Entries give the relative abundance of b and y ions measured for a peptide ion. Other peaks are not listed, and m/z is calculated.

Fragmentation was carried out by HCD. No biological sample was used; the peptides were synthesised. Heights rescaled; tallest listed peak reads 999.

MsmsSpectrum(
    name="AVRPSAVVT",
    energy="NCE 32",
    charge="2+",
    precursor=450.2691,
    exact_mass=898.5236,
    data={120.066: (290, "y1"), 219.134: (100, "y2"), 327.214: (120, "b3"), 341.206: (20, "b7^2"), 511.299: (20, "b5"), 582.336: (450, "b6"), 681.404: (999, "b7"), 780.473: (200, "b8")}
)

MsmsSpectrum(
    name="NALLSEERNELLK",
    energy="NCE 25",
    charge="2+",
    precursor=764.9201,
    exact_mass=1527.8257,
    data={147.113: (739, "y1"), 186.087: (390, "b2"), 260.197: (629, "y2"), 299.171: (999, "b3"), 373.281: (240, "y3"), 412.255: (230, "b4"), 578.783: (719, "b10^2"), 615.838: (200, "y10^2"), 635.325: (470, "b11^2"), 672.380: (509, "y11^2"), 691.867: (110, "b12^2"), 707.899: (110, "y12^2"), 772.468: (250, "y6"), 901.510: (300, "y7"), 913.474: (80, "b8"), 1030.553: (210, "y8"), 1117.585: (879, "y9"), 1156.559: (559, "b10"), 1230.669: (659, "y10"), 1269.643: (819, "b11"), 1382.727: (779, "b12")}
)

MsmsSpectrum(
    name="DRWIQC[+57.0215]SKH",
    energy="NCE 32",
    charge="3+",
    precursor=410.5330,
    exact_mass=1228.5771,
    data={156.077: (999, "y1"), 186.106: (10, "y3^2"), 229.611: (100, "b3^2"), 266.121: (60, "y4^2"), 272.135: (500, "b2"), 284.172: (90, "y2"), 330.150: (10, "y5^2"), 350.182: (10, "b5^2"), 371.204: (160, "y3"), 458.215: (849, "b3"), 531.234: (280, "y4"), 571.299: (559, "b4"), 659.293: (50, "y5"), 699.357: (110, "b5")}
)

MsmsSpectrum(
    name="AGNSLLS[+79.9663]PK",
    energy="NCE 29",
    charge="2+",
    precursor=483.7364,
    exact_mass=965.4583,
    data={129.066: (649, "b2"), 147.113: (519, "y1"), 243.109: (350, "b3"), 244.166: (949, "y2"), 330.141: (310, "b4"), 411.164: (819, "y3"), 419.707: (80, "y7^2"), 443.225: (110, "b5"), 524.248: (809, "y4"), 637.332: (809, "y5"), 724.364: (999, "y6"), 838.407: (420, "y7"), 895.428: (629, "y8")}
)

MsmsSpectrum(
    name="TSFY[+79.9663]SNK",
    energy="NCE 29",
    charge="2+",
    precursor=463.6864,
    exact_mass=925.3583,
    data={147.113: (350, "y1"), 189.087: (290, "b2"), 261.156: (60, "y2"), 336.155: (10, "b3"), 348.188: (190, "y3"), 369.647: (210, "y5^2"), 413.163: (110, "y6^2"), 579.185: (40, "b4"), 591.217: (569, "y4"), 738.286: (999, "y5"), 825.318: (450, "y6")}
)

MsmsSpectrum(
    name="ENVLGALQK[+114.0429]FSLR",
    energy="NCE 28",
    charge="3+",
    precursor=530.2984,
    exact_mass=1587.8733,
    data={175.119: (100, "y1"), 244.093: (220, "b2"), 288.203: (60, "y2"), 343.161: (130, "b3"), 375.235: (210, "y3"), 382.724: (160, "y5^2"), 446.754: (150, "y6^2"), 456.245: (20, "b4"), 503.296: (340, "y7^2"), 522.303: (400, "y4"), 538.814: (160, "y8^2"), 567.325: (999, "y9^2"), 584.304: (40, "b6"), 623.867: (849, "y10^2"), 673.401: (180, "y11^2"), 697.388: (20, "b7"), 730.423: (30, "y12^2"), 764.441: (290, "y5"), 892.500: (220, "y6"), 1005.584: (60, "y7"), 1076.621: (20, "y8"), 1133.643: (60, "y9")}
)

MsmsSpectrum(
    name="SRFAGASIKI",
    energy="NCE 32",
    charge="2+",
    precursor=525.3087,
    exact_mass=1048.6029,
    data={132.102: (30, "y1"), 244.140: (30, "b2"), 260.197: (400, "y2"), 339.172: (30, "b7^2"), 373.281: (20, "y3"), 459.761: (20, "b9^2"), 462.246: (20, "b4"), 519.267: (20, "b5"), 590.305: (120, "b6"), 677.337: (669, "b7"), 790.421: (999, "b8"), 806.477: (20, "y8"), 918.516: (70, "b9")}
)

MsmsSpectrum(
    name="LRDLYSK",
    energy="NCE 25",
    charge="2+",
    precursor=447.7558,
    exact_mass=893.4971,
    data={147.113: (629, "y1"), 234.145: (639, "y2"), 270.192: (70, "b2"), 374.703: (70, "b6^2"), 385.219: (330, "b3"), 391.214: (30, "y6^2"), 397.208: (90, "y3"), 498.303: (260, "b4"), 510.292: (230, "y4"), 625.319: (100, "y5"), 661.367: (999, "b5"), 748.399: (829, "b6"), 781.420: (10, "y6")}
)

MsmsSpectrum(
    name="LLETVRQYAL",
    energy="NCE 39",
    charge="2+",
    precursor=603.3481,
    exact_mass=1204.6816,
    data={132.102: (380, "y1"), 203.139: (240, "y2"), 227.175: (799, "b2"), 356.218: (60, "b3"), 366.202: (20, "y3"), 490.264: (10, "y8^2"), 494.261: (20, "y4"), 650.362: (180, "y5"), 712.435: (140, "b6"), 840.494: (130, "b7"), 850.478: (500, "y7"), 979.521: (999, "y8"), 1003.557: (50, "b8"), 1074.594: (50, "b9"), 1092.605: (240, "y9")}
)